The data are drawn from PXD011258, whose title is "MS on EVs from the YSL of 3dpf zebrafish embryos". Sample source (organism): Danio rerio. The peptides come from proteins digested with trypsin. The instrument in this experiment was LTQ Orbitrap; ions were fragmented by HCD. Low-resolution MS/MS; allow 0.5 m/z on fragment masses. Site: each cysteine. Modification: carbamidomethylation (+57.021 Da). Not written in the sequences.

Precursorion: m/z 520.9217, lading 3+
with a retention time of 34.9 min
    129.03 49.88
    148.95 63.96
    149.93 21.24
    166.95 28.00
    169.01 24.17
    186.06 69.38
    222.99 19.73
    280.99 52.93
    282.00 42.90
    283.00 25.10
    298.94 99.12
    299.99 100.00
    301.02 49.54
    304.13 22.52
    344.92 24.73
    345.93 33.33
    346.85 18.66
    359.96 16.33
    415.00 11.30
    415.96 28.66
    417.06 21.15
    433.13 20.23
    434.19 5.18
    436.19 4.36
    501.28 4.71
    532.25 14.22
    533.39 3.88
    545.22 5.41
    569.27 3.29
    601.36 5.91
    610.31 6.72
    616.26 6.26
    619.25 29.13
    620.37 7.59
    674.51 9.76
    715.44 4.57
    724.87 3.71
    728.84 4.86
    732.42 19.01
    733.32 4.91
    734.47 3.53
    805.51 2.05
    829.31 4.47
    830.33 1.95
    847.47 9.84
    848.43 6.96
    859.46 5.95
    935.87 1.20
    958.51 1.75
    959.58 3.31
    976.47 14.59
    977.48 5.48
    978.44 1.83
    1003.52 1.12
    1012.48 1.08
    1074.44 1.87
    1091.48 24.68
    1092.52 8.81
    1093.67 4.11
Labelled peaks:
a2	186.06
y2	304.13
y3	433.13
y3 13C	434.19
y4	532.25
y4 13C	533.39
y10^2	610.31
y5	619.25
y12^2	674.51
y6	732.42
y6 13C	733.32
b8	829.31
b8 13C	830.33
y7	847.47
y8	976.47
y8 13C	977.48
y9	1091.48
y9 13C	1092.52
Proposed peptide: NVAGKDEDLSVEER - 0.95
Molecular formula: C63H105N19O27; Error: +0.3 ppm; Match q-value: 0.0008; Species: Danio rerio; Measured neutral mass: 1559.743 Da